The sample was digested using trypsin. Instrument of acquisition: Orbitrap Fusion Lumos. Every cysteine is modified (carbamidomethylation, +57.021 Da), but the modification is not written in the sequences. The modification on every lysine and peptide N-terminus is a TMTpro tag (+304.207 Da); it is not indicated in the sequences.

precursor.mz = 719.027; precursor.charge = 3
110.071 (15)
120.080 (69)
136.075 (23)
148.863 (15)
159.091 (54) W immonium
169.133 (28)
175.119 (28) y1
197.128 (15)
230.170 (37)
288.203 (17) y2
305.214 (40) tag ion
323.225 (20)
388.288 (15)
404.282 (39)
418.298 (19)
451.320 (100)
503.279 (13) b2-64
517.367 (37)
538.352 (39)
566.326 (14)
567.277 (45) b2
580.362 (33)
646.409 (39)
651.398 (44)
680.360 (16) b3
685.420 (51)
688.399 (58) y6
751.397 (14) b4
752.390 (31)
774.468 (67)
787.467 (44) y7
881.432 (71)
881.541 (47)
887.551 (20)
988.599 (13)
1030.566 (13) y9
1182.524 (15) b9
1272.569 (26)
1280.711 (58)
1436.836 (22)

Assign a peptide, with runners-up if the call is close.
1) M(ox)DLAGDSDGWVSLAELR, 99%
Likely also present: VLEQLTGQTPVFSK [z=3] - y1 451.320, b2 517.367, y2 538.352, b3 646.409, y3 685.420, b4 774.468, y5 881.541, b5 887.551, b6 988.599